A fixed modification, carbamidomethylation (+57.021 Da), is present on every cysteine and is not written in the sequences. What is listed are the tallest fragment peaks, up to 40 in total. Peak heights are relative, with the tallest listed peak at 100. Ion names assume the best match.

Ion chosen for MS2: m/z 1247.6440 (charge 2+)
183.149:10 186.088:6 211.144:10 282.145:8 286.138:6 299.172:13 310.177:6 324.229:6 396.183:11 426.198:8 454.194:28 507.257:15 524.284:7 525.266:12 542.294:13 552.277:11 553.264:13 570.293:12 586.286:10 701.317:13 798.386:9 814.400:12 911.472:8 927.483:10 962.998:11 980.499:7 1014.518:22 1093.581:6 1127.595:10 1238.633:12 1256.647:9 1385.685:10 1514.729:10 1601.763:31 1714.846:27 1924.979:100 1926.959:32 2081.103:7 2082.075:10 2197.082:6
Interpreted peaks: y_2 at 310.177; y_4 at 586.286; y_5 at 701.317; y_6 at 814.400; y_7 at 927.483; y_8 at 1014.518; y_9 at 1127.595; y_10 at 1256.647; y_11 at 1385.685; y_12 at 1514.729; y_13 at 1601.763; y_14 at 1714.846; y_16 at 1924.979; y_16²⁺ at 962.998; b_2 at 186.088; b_3 at 299.172; b_6 at 570.293; b_12 at 1238.633; b_3-NH3 at 282.145; b_5-NH3 at 454.194; b_6-H2O at 552.277; b_6-NH3 at 553.264; a_6 at 542.294; int PI-CO at 183.149; int PI at 211.144; int GLN(+0.98) at 286.138; int PIL at 324.229
Ranked matches:
1) QGLN(+0.98)GVPILSEEELSLLDEFYK [90%]
Modified residues: deamidation on N4
Calculated monoisotopic mass: 2493.2527 Da
Error: +8.3 ppm
Bond coverage: 15 of 21
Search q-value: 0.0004
From protein: Caprin-1 (CAPRIN1, Q14444)
Location: 170-191
Taxon: Homo sapiens
Observed mass: 2493.273 Da
Residues whose order the peaks leave open: Q1-G2, N4-V6, P7-I8, E19-F20, Y21-K22

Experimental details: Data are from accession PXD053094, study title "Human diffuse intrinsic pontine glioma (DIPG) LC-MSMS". The sample is from Homo sapiens. Sample conditions: material: anti-Flag immunoprecipitate from whole-cell lysate; extract: Flag affinity pull-down, SDS-PAGE gel bands. Protein cleavage by trypsin. The spectra come from Q Exactive HF, and fragmentation was by HCD.